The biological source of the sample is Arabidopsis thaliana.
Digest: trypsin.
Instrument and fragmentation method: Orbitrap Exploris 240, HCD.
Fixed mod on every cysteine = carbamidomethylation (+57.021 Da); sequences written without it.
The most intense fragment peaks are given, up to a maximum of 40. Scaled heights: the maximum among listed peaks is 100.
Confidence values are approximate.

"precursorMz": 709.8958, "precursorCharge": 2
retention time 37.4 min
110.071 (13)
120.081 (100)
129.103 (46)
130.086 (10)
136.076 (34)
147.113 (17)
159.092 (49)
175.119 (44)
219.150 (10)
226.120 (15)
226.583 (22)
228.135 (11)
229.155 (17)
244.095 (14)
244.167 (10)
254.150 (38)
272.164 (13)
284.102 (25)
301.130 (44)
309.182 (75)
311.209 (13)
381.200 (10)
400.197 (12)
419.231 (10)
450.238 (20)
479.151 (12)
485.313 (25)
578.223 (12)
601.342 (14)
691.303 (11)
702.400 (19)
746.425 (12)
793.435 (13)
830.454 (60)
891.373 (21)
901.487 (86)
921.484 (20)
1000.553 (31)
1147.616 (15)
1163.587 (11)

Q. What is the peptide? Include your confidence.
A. GTIFVAGATGQAGIR [very high]

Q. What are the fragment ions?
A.
175.119  y1
601.342  y6
702.400  y7
830.454  y9
901.487  y10
1000.553  y11
1147.616  y12
272.164  b3
419.231  b4
254.150  b3-H2O
244.167  a3
228.135  int. VAG
120.081  Imm-F

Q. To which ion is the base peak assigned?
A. The signal at m/z 120.081 is annotated Imm-F: the immonium ion of phenylalanine.

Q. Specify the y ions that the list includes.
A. y1, y6, y7, y9, y10, y11 and y12.

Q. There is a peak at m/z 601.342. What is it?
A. It is y6 at m/z 601.342: the last 6 residues (GQAGIR), charge 1+.

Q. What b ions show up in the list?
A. b3 and b4.